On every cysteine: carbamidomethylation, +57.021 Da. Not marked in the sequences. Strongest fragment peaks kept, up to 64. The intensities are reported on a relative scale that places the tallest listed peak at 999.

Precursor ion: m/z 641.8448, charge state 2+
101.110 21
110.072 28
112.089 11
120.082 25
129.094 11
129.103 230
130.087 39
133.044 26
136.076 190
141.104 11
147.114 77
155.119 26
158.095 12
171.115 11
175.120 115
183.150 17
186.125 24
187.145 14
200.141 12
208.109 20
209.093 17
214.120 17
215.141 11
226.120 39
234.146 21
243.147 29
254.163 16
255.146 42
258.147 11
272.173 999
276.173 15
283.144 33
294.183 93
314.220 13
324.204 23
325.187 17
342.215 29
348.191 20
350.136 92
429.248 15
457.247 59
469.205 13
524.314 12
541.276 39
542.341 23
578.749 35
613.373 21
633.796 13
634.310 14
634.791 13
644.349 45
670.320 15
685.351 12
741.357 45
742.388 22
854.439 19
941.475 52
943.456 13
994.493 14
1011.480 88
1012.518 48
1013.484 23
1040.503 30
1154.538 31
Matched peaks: a1+ at 101.11 | y1-NH3+ at 158.10 | y1+ at 175.12 | NV-CO internal at 186.13 | NV internal at 214.12 | b2-NH3+ at 226.12 | b2+ at 243.15 | y2-H2O+ at 254.16 | y2-NH3+ at 255.15 | y2+ at 272.17 | a3+ at 314.22 | b3-H2O+ at 324.20 | b3-NH3+ at 325.19 | b3+ at 342.22 | b4+ at 429.25 | y5+ at 541.28 | b6+ at 613.37 | y6+ at 670.32 | y7+ at 741.36 | y8+ at 854.44 | y9+ at 941.48 | b10-NH3+ at 994.49
Putative peptide: KNVSLAEGPDPR (prob. 0.99)
Modifications: none; Formula: C54H91N17O19; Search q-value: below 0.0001; Organism: Candida albicans

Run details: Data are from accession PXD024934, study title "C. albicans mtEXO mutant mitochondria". Species of origin: Candida albicans. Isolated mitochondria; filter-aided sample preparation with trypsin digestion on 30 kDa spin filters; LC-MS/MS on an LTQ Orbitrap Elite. Recorded for this sample: material: isolated mitochondria; extract: FASP trypsin digest. Digestion: trypsin. The instrument was LTQ Orbitrap Elite, and the fragmentation method was HCD.